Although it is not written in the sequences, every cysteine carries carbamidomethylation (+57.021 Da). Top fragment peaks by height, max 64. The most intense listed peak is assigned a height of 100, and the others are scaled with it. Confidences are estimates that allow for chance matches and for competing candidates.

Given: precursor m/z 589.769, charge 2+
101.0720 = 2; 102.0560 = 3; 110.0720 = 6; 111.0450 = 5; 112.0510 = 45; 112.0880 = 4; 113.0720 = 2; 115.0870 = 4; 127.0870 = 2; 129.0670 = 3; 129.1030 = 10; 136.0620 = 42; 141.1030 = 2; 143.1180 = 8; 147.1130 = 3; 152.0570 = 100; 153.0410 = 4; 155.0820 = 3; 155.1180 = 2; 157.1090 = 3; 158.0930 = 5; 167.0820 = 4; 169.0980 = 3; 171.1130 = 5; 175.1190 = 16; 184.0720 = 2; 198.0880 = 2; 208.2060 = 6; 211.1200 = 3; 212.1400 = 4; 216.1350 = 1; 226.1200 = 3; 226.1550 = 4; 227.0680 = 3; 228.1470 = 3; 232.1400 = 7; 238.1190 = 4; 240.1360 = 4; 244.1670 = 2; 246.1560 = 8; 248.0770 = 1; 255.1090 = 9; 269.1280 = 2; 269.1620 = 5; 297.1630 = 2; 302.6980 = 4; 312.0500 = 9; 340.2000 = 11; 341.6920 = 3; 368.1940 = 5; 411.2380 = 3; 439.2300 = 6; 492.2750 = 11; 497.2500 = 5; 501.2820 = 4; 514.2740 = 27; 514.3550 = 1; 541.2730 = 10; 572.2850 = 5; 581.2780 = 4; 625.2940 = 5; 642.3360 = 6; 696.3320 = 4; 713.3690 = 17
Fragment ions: y(1) +R at 175.1190; y(4) +PQN at 514.2740; y(5) +Q at 642.3360; y(6) +A at 713.3690; b(2) +AG at 129.0670; y(1)-H2O at 157.1090; y(4)-NH3 at 497.2500; b(4)-H3PO4 at 255.1090; b(5)-H3PO4 at 368.1940; b(6)-H3PO4 at 439.2300; a(2) at 101.0720; a(3) at 158.0930; immonium R-NH3 at 112.0880
Putative peptide: AGGS[Phospho]IAQPQNR (almost certain, 99%)
Modified residues: phosphorylation on S4; Calculated mass: 1177.5241 Da; Bonds covered: 5 of 10; Source protein: Mitochondrial ribosomal protein subunit S4 (NCU10311, A7UXE7); Protein positions: 15-25; Species: Neurospora crassa

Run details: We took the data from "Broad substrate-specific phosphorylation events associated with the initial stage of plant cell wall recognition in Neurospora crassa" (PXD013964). Sample organism: Neurospora crassa. Sample conditions: strain: FGSC 2489; genotype: wild type; medium: Vogel's salts, pre-grown on 2% sucrose; treatment: glucomannodextrins; dose: 2 mM; time: 2 minute; extract: IMAC phosphopeptide enrichment. The protease here was trypsin. Source instrument: Q Exactive.